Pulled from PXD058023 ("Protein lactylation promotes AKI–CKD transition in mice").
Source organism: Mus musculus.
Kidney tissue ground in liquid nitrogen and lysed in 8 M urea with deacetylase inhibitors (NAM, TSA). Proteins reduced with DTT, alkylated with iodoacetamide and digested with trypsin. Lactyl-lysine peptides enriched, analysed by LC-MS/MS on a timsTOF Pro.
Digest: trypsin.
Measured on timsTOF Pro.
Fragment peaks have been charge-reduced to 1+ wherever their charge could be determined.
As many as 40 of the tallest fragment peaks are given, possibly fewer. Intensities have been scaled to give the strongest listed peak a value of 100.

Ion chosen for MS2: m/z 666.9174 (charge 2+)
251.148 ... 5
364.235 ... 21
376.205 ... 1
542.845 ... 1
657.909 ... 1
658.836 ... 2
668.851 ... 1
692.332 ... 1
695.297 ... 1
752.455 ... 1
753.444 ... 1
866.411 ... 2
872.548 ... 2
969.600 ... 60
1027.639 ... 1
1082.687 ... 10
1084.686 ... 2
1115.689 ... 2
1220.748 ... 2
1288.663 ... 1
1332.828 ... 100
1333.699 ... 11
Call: LHIPDIIK[+86.0368]VAK
How sure: 40%
Ion assignments: 251.148 = b2, 364.235 = b3, 657.909 = precursor-H2O^2, 752.455 = internal PDIIK[+86.0368]V, 872.548 = y7, 969.600 = y8, 1082.687 = y9, 1115.689 = b9, 1332.828 = precursor